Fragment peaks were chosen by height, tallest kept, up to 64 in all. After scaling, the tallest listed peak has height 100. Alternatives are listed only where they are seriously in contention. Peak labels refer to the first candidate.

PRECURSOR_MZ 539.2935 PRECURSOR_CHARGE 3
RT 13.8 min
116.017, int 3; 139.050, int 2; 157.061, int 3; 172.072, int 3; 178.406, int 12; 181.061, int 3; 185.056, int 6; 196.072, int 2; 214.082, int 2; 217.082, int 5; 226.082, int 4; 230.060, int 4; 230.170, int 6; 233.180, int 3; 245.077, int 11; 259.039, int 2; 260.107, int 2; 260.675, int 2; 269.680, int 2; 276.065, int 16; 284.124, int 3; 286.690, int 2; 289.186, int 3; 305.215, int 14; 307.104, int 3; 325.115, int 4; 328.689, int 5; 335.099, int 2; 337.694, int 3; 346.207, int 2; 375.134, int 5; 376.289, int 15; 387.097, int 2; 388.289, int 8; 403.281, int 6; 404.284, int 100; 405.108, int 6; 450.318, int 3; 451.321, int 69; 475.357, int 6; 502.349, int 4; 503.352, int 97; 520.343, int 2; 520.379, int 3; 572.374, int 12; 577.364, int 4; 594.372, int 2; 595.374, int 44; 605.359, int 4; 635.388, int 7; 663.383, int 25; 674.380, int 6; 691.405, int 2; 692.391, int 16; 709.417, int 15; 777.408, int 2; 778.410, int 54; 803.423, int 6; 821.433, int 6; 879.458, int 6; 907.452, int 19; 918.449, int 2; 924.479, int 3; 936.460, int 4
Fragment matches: 172.072 = int NG; 217.082 = int DE-CO; 245.077 = int DE; 260.107 = int VC[Carbamidomethyl]; 260.675 = y2-H2O 2+; 269.680 = y2 2+; 276.065 = int C[Carbamidomethyl]D; 289.186 = y3-H2O 2+; 305.215 = tag ion; 346.207 = y4-H2O 2+; 375.134 = int VC[Carbamidomethyl]D; 376.289 = a1; 387.097 = int C[Carbamidomethyl]DE-H2O; 404.284 = b1; 405.108 = int C[Carbamidomethyl]DE; 451.321 = y1; 475.357 = a2; 503.352 = b2; 520.343 = y2-H2O; 577.364 = y3-H2O; 595.374 = y3; 635.388 = a3; 663.383 = b3; 691.405 = y4-H2O; 692.391 = y4-NH3; 709.417 = y4; 778.410 = b4; 821.433 = y5-NH3; 879.458 = a5; 907.452 = b5; 936.460 = y6-NH3
Possible sequences: {"[TMTpro]-VVC[Carbamidomethyl]DENGSK[TMTpro]": 0.99}
Molecular formula: C55[13C]14H116N14[15N]4O23S | Calculated monoisotopic mass: 1614.8533 Da | Share of listed intensity explained: 81% | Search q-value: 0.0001

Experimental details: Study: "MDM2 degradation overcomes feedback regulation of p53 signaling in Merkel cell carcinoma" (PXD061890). In terms of species, the sample is from Homo sapiens. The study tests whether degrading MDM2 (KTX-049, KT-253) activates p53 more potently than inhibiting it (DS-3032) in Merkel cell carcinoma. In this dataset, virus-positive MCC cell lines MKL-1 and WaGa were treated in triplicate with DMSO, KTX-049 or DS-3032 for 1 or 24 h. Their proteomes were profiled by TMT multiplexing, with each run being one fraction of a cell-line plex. Digestion: trypsin. The fragmentation method was HCD, and the measurements were made on Orbitrap Fusion Lumos.